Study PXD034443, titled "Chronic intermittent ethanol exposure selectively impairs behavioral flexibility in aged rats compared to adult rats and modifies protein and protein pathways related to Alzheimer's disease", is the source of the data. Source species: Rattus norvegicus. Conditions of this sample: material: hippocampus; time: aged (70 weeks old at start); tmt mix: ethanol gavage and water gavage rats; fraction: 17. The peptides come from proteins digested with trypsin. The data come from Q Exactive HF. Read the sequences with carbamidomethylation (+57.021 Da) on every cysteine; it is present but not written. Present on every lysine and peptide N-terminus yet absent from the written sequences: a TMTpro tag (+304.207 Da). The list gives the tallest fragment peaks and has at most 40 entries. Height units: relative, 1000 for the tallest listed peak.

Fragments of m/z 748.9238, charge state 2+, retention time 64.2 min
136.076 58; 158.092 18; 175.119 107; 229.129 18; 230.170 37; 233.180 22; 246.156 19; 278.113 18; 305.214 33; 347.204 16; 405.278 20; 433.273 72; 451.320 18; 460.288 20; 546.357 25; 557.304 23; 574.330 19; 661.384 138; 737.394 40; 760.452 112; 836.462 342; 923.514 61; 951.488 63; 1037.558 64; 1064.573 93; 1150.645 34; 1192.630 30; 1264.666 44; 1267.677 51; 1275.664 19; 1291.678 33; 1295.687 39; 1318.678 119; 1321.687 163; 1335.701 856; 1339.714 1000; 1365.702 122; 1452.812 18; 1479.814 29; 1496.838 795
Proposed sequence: QLDVYNLTAR [0.99]
Modifications: only the fixed ones
Precursor mass error: +0.7 ppm
Intensity explained: 46%
Order not fixed by the main ion series: none
Fragment matches: 1496.838 [precursor] | 836.462 [y7] | 661.384 [b3] | 760.452 [b4] | 175.119 [y1] | 1064.573 [y9] | 433.273 [b1] | 1037.558 [b6] | 951.488 [y8] | 923.514 [b5] | 136.076 [immonium Y] | 737.394 [y6] | 1150.645 [b7] | 305.214 [tag ion] | 546.357 [b2] | 557.304 [y5-NH3] | 460.288 [y4] | 405.278 [a1] | 246.156 [y2] | 574.330 [y5] | 229.129 [y2-NH3] | 158.092 [y1-NH3] | 347.204 [y3]